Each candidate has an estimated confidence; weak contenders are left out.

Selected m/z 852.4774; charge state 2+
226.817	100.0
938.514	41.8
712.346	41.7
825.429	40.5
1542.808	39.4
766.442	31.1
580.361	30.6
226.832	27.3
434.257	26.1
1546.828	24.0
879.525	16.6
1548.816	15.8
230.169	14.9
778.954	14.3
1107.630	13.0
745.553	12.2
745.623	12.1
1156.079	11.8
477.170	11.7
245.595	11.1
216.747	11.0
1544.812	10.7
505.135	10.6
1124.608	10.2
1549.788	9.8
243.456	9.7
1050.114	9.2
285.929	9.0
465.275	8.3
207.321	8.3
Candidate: [TMTpro]-EYDLLWK[TMTpro]E - almost certain
Modified residues: a TMTpro tag on the N-terminus and a TMTpro tag on K7
Bond coverage: 7 of 7
Order not shown by the fragments: none
Peak annotations:
434.257,b1
580.361,y2
712.346,b3
766.442,y3
778.954,b7++
825.429,b4
879.525,y4
938.514,b5
1107.630,y6

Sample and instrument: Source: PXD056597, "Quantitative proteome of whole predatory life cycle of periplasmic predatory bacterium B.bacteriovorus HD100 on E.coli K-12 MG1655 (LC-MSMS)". The analysed material came from Bdellovibrio bacteriovorus HD100. Recorded for this sample: strain: HD100 and K-12 MG1655; material: cell pellet; genotype: wild type; medium: Ca/HEPES buffer. For digestion, trypsin was used. The mass spectrometer was Orbitrap Fusion Lumos.